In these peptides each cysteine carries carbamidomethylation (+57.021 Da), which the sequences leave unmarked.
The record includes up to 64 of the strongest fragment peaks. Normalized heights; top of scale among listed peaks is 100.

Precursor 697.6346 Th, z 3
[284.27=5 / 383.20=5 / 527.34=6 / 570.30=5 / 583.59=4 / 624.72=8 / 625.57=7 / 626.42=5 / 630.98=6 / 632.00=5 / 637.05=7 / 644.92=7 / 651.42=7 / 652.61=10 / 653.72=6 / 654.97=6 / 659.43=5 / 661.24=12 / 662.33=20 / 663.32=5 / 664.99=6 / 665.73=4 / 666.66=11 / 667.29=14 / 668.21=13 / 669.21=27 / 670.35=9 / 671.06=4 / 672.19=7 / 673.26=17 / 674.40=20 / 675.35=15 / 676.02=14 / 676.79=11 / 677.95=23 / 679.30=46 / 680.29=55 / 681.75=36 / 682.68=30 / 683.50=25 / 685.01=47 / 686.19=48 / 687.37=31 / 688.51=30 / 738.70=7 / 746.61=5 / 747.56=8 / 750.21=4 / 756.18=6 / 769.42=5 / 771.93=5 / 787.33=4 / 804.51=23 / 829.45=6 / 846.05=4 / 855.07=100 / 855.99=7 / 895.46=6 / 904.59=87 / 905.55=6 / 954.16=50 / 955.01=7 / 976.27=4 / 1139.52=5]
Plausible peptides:
#1 SPVVTNCGHYFCGSCFAK, 0.99
Modified residues: only the fixed ones | Elemental formula: C90H131N25O27S3 | Bond coverage: 10 of 17 | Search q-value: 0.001 | Protein: Pre-mRNA-splicing factor CWC24 (CWC24, P53769) | Position in protein: 208-225 | Protein's organism: Saccharomyces cerevisiae
Labelled peaks: [(284.27, "b3"), (383.20, "b4"), (667.29, "y11++"), (669.21, "y6"), (670.35, "y6 iso1"), (747.56, "y12++"), (804.51, "y13++"), (829.45, "y7"), (855.07, "y14++"), (904.59, "y15++"), (954.16, "y16++"), (976.27, "y8"), (1139.52, "y9")]

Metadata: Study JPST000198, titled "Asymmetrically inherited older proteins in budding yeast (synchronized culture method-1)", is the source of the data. Taxon: Saccharomyces cerevisiae. Experimental condition: material: daughter cells; treatment: alpha-factor synchronization; time: one cell cycle after G1 release; fraction: fraction 21. Enzymatic digestion was performed using trypsin. The mass spectrometer was LTQ Orbitrap. MS2 resolution: low (0.5 m/z tolerance).